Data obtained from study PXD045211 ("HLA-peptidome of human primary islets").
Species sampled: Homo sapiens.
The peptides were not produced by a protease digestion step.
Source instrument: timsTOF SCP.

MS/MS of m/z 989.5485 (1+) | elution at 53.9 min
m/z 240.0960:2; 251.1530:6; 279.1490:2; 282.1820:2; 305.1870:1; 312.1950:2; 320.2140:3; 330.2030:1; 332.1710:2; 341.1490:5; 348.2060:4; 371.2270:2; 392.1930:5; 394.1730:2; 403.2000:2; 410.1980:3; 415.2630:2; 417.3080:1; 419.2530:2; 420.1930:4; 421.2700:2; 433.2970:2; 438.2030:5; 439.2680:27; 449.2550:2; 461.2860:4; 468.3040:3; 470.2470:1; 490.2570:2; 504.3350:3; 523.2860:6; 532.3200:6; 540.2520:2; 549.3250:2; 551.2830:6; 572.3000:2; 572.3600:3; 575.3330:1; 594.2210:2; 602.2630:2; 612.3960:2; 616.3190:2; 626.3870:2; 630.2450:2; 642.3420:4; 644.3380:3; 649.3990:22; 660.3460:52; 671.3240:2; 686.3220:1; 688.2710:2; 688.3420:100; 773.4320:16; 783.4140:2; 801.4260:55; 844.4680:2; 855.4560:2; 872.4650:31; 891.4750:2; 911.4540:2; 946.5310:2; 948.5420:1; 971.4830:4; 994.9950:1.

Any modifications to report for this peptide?
Yes, as follows: cyclisation to pyroglutamate on the N-terminus.

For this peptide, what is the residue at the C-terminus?
The residue is valine (V).

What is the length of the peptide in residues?
It contains 9 residues.

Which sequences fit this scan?
[-17.0265]-QQTPLHLAV, confident

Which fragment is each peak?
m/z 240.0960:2 b2+; 251.1530:6 int LH; 279.1490:2 unknown; 282.1820:2 unknown; 305.1870:1 unknown; 312.1950:2 int TPL; 320.2140:3 unknown; 330.2030:1 unknown; 332.1710:2 unknown; 341.1490:5 b3+; 348.2060:4 int PLH; 371.2270:2 unknown; 392.1930:5 unknown; 394.1730:2 unknown; 403.2000:2 unknown; 410.1980:3 a4+; 415.2630:2 unknown; 417.3080:1 unknown; 419.2530:2 unknown; 420.1930:4 b4-H2O+; 421.2700:2 unknown; 433.2970:2 unknown; 438.2030:5 b4+; 439.2680:27 y4+; 449.2550:2 int TPLH; 461.2860:4 int PLHL; 468.3040:3 unknown; 470.2470:1 unknown; 490.2570:2 unknown; 504.3350:3 unknown; 523.2860:6 a5+; 532.3200:6 int PLHLA; 540.2520:2 unknown; 549.3250:2 unknown; 551.2830:6 b5+; 572.3000:2 unknown; 572.3600:3 unknown; 575.3330:1 unknown; 594.2210:2 unknown; 602.2630:2 unknown; 612.3960:2 unknown; 616.3190:2 unknown; 626.3870:2 unknown; 630.2450:2 unknown; 642.3420:4 unknown; 644.3380:3 unknown; 649.3990:22 y6+; 660.3460:52 a6+; 671.3240:2 b6-NH3+; 686.3220:1 unknown; 688.2710:2 unknown; 688.3420:100 b6+; 773.4320:16 a7+; 783.4140:2 b7-H2O+; 801.4260:55 b7+; 844.4680:2 a8+; 855.4560:2 unknown; 872.4650:31 b8+; 891.4750:2 unknown; 911.4540:2 unknown; 946.5310:2 unknown; 948.5420:1 unknown; 971.4830:4 unknown; 994.9950:1 unknown.

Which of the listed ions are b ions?
b2, b3, b4, b5, b6, b7 and b8.